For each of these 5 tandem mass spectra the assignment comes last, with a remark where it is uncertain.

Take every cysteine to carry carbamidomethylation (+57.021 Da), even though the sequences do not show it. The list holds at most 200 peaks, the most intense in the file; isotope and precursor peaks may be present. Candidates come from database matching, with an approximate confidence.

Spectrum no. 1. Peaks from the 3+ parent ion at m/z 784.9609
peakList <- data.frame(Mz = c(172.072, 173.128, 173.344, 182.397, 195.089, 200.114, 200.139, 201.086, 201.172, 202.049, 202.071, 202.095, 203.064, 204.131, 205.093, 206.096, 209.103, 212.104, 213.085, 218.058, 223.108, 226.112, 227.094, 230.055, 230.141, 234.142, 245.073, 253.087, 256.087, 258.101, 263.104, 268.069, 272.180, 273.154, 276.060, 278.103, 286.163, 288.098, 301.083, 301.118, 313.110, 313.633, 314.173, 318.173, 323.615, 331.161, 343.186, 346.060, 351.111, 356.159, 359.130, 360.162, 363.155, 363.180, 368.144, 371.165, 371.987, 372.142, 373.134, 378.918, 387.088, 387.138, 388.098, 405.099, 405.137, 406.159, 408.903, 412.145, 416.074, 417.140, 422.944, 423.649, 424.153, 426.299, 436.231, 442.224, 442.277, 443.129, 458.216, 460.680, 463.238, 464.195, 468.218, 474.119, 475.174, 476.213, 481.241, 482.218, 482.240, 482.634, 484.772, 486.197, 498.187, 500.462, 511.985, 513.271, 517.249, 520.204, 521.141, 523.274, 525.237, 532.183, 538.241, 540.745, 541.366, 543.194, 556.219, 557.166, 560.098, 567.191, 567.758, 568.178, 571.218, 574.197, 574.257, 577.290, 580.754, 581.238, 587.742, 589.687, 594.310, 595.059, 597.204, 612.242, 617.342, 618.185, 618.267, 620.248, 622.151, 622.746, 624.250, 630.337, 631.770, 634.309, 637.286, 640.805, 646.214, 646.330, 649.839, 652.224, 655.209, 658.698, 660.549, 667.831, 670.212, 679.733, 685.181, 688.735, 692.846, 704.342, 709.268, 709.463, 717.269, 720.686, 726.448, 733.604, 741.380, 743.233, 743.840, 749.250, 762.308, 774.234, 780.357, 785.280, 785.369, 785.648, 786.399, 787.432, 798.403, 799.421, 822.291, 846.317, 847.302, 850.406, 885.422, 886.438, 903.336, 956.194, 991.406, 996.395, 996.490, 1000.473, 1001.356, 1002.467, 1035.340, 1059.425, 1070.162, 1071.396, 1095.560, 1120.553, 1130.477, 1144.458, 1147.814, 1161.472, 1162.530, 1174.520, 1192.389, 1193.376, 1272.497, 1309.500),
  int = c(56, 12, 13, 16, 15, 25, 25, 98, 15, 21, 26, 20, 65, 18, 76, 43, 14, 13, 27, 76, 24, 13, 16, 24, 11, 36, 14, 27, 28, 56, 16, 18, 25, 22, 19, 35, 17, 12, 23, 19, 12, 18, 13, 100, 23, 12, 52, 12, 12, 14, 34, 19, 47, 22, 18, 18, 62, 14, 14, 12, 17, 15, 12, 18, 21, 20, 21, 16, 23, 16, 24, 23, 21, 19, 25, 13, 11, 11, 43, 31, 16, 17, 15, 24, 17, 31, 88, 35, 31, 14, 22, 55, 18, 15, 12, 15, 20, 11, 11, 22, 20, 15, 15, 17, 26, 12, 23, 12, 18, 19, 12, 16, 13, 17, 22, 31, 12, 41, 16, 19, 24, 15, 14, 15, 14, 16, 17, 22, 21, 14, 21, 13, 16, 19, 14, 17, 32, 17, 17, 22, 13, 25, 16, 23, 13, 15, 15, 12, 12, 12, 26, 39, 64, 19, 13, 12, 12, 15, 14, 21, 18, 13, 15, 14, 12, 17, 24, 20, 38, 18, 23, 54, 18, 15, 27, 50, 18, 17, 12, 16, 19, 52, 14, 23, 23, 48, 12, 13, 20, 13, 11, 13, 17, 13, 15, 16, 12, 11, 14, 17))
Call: CPEVCAEGCECDSGFLYNGK via the M+1 peak (prob. 0.35)
Labelled peaks: 318.173 [y3], 481.241 [y4], 717.269 [b6], 486.197 [b4], 846.317 [b7], 1000.473 [y9], 798.403 [y7], 577.290 [y5-NH3], 204.131 [y2], 903.336 [b8], 387.138 [b3], 1272.497 [y11-NH3], 580.754 [y10^2+], 1192.389 [b10], 741.380 [y6]

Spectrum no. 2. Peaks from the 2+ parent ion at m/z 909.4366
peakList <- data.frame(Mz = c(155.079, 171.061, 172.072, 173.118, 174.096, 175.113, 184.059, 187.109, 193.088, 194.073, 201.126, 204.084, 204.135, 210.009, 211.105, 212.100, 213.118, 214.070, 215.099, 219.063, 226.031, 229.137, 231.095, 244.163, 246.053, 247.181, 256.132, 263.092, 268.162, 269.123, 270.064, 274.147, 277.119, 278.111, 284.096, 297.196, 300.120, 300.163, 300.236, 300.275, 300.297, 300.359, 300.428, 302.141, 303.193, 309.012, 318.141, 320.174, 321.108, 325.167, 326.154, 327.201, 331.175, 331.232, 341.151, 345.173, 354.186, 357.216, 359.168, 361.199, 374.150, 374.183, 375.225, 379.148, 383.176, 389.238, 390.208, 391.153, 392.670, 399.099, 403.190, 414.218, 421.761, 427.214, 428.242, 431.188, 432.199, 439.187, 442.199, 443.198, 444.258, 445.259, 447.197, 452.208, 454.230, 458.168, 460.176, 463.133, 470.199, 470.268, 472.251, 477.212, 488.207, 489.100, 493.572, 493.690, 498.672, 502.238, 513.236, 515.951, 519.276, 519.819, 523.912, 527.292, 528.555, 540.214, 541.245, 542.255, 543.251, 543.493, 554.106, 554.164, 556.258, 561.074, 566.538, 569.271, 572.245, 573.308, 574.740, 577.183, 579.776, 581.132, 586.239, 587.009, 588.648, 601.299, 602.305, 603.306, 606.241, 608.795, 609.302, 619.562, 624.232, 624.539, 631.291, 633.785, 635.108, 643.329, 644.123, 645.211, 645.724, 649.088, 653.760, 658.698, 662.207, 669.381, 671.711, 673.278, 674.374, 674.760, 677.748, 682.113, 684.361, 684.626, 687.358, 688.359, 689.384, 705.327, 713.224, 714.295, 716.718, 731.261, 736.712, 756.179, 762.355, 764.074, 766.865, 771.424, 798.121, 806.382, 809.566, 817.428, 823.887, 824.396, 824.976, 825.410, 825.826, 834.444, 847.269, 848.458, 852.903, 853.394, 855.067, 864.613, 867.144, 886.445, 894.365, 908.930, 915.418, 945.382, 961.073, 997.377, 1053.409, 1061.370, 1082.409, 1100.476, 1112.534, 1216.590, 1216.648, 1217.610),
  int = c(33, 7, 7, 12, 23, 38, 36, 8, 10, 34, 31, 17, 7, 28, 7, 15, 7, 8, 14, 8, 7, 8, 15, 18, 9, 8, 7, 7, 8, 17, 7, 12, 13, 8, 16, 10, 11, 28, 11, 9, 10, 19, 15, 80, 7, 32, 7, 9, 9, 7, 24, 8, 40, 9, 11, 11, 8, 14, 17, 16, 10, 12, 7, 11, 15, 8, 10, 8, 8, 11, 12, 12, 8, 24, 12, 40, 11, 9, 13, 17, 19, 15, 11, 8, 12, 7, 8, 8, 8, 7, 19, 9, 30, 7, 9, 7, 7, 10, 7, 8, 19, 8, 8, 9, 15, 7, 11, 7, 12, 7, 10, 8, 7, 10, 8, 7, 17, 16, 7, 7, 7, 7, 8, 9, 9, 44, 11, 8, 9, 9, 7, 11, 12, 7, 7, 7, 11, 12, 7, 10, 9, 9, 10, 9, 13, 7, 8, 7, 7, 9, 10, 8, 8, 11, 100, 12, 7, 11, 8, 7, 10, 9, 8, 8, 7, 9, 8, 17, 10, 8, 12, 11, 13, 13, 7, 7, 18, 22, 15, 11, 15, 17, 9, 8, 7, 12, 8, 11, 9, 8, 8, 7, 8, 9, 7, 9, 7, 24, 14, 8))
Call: LGPGFEPNGNFPAGSEVK via the M+1 peak (prob. 0.70)
Labelled peaks: 687.358 [y7], 601.299 [b6], 1216.590 [y12], 834.444 [y8], 472.251 [b5], 519.276 [y5], 444.258 [a5], 357.216 [y3-H2O], 823.887 [y16^2+], 688.359 [y7 isotope], 602.305 [b6 isotope], 502.238 [y5-NH3], 608.795 [y12^2+], 603.306 [b6 2nd isotope], 268.162 [b3], 609.302 [y12^2+ isotope], 375.225 [y3]

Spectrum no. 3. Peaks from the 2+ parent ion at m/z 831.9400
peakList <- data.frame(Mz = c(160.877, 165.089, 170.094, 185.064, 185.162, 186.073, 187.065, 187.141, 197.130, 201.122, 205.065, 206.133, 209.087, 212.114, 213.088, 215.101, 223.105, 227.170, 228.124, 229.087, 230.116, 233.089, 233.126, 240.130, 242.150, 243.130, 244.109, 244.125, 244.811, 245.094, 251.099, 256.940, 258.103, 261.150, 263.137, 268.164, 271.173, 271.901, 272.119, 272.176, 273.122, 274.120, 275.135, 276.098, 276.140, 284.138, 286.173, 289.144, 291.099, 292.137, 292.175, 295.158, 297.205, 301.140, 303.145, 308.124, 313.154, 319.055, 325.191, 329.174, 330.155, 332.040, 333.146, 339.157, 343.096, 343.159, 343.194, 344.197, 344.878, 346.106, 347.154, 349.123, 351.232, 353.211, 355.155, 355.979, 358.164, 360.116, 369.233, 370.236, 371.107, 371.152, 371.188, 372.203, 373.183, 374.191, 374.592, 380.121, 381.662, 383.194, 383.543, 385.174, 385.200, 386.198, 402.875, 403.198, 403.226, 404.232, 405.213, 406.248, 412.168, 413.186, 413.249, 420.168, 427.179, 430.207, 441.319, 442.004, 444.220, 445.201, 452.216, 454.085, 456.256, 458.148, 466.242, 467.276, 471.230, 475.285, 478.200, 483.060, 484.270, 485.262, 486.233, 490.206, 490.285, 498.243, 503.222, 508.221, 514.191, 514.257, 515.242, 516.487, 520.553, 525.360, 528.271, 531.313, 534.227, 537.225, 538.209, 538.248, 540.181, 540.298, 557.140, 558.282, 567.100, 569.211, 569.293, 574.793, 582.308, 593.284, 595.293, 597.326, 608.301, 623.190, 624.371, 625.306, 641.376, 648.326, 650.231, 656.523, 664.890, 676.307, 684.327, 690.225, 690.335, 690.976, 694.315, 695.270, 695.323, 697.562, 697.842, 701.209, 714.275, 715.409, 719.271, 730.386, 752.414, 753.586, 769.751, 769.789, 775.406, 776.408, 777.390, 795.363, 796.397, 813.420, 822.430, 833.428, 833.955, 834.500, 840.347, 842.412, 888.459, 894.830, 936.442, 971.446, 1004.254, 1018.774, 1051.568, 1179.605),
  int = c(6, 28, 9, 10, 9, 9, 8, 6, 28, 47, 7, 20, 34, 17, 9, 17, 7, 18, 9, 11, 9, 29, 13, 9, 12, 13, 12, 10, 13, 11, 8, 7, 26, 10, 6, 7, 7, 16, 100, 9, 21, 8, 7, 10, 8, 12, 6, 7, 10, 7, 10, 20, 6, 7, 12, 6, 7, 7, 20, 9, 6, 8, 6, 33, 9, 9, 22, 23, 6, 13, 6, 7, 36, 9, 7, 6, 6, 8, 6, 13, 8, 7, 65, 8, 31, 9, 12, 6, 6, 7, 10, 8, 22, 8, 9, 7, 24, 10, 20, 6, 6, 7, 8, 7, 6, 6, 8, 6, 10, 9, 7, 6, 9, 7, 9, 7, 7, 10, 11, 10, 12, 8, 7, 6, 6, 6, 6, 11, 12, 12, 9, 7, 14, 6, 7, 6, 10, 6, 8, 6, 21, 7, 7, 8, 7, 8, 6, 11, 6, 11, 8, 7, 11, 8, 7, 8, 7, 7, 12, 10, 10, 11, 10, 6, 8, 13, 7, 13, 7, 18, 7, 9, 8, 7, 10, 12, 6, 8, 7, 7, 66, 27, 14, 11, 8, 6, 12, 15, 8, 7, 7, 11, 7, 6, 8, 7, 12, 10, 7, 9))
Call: VDGVLQYLPFQAAGGK (prob. 0.80)
Labelled peaks: 272.119 [b3], 775.406 [y8], 371.188 [b4], 373.183 [PFQ internal], 776.408 [y8 isotope], 403.226 [y5], 343.194 [a4], 273.122 [b3 isotope], 215.101 [b2], 514.257 [y6-NH3], 484.270 [b5], 444.220 [PFQA internal], 244.125 [a3], 261.150 [y3], 404.232 [y5 isotope], 1179.605 [y11], 386.198 [y5-NH3]

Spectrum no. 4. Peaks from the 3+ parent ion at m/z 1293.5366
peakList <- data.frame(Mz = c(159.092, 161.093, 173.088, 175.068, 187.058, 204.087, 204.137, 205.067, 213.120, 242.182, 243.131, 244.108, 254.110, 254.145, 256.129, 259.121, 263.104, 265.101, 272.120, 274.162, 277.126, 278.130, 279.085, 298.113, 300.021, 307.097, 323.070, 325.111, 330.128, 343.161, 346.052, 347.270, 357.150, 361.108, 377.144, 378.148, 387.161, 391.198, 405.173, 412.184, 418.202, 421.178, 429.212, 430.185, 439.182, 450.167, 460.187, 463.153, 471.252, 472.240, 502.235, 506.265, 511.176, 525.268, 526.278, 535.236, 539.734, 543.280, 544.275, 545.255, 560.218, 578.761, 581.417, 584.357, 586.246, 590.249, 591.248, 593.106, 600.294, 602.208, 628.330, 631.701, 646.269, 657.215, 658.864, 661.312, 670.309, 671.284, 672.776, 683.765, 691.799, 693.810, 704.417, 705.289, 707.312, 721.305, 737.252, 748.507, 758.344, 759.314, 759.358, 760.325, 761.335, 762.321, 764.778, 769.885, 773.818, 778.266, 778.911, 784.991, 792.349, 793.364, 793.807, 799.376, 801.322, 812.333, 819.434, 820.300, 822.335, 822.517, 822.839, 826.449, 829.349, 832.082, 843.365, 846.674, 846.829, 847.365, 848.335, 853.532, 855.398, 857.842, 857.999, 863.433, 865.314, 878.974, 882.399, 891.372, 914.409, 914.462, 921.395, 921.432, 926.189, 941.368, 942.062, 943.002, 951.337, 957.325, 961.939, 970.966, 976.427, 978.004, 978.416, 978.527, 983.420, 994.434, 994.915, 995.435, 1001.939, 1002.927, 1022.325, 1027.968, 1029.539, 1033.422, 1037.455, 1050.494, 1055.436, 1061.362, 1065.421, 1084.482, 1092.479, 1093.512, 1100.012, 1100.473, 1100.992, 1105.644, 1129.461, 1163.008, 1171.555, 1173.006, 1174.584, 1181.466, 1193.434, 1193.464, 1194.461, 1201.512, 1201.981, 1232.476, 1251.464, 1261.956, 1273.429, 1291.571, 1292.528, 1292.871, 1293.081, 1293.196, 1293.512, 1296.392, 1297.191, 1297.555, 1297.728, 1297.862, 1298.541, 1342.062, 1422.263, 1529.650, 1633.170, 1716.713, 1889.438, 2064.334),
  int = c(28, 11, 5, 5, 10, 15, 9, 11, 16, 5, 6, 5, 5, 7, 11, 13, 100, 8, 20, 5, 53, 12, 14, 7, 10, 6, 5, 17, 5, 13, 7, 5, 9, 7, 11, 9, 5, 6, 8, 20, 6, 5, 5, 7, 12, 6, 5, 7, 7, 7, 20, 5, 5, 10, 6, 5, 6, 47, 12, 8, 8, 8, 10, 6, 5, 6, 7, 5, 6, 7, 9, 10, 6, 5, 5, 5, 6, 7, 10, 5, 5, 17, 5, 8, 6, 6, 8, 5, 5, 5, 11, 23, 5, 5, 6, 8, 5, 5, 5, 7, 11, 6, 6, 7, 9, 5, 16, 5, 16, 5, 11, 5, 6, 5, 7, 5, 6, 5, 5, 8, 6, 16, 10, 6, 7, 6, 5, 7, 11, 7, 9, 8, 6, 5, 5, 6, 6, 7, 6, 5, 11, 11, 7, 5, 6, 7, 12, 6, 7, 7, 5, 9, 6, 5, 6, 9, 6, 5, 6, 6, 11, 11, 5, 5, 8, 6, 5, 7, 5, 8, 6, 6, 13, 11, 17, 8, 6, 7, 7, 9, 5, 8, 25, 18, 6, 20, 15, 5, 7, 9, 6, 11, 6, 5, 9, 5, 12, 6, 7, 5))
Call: APSSSLGCSEGCGPQGCPVCLAEETEAYEKNDACGK via the M+3 peak (prob. 0.85)
Labelled peaks: 543.280 [b6], 1292.528 [precursor^3+], 760.325 [b8], 412.184 [b5-H2O], 1293.196 [precursor^3+ 2nd isotope], 1292.871 [precursor^3+ isotope], 1194.461 [b12 isotope], 822.335 [y14^2+], 343.161 [b4], 1193.464 [b12], 822.839 [y14^2+ isotope], 1092.479 [y19^2+], 256.129 [b3], 914.409 [y16^2+], 525.268 [b6-H2O], 921.395 [y8], 204.137 [y2], 1232.476 [b13-H2O], 994.434 [y17^2+], 430.185 [b5], 600.294 [b7], 646.269 [y6-H2O], 1084.482 [y9], 829.349 [b9-H2O], 1342.062 [y24^2+], 847.365 [b9], 1033.422 [b11]

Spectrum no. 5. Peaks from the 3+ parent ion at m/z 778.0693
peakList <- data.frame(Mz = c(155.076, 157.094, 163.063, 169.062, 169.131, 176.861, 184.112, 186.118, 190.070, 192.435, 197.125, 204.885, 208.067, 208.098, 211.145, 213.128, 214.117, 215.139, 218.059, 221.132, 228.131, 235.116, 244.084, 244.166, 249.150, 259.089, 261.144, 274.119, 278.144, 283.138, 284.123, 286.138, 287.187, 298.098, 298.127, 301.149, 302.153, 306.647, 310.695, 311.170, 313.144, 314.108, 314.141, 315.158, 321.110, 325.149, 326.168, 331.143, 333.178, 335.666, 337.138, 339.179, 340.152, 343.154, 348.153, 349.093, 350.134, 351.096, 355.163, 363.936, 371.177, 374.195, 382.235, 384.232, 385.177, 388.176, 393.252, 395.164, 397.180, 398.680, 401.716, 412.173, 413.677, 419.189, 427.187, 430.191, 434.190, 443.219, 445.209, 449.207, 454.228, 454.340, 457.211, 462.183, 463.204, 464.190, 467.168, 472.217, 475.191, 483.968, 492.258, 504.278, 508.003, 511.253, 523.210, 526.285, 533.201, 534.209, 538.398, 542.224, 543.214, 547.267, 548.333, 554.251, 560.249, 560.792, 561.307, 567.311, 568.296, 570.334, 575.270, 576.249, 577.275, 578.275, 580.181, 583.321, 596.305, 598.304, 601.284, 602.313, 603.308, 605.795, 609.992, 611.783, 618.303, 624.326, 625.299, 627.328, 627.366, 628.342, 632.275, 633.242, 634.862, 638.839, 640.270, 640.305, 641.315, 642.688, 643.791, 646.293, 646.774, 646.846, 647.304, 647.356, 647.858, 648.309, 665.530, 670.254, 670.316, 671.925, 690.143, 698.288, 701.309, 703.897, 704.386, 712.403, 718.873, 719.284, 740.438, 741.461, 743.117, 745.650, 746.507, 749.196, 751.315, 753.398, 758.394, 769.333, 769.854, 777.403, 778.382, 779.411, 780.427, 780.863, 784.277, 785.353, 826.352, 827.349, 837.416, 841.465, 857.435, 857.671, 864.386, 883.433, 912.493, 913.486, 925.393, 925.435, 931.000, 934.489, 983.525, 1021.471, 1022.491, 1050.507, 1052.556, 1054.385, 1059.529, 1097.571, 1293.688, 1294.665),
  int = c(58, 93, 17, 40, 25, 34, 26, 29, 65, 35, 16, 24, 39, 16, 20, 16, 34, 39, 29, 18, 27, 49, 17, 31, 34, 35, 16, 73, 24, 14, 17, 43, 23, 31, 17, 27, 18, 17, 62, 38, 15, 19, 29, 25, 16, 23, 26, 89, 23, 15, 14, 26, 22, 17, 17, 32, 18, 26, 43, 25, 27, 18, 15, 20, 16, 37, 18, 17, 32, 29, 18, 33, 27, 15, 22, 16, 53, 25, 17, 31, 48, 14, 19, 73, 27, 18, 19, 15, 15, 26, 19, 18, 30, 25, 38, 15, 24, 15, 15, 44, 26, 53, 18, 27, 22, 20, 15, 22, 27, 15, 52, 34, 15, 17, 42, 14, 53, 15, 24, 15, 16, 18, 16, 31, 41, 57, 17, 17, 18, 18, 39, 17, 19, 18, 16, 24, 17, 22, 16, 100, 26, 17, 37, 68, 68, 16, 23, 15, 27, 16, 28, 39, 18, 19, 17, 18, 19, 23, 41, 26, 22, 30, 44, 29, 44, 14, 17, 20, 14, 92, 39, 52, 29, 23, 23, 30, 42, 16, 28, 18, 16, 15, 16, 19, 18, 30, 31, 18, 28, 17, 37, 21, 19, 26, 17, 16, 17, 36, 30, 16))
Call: GVEEGPEQVIPVNAGDLFVHPK via the M+1 peak (prob. 0.85)
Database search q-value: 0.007
Labelled peaks: 157.094 [b2], 647.858 [y12^2+ isotope], 647.356 [y12^2+], 286.138 [b3], 826.352 [b8], 740.438 [y6], 698.288 [b7], 983.525 [y9], 1097.571 [y10], 244.166 [y2], 1293.688 [y12], 1021.471 [b10-NH3], 492.258 [y9^2+], 703.897 [y13^2+], 638.839 [y12-NH3^2+], 925.435 [b9], 627.366 [y5], 912.493 [y8], 827.349 [b8 isotope]

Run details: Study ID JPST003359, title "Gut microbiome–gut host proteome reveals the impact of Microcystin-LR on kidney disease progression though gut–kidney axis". Protein cleavage by trypsin.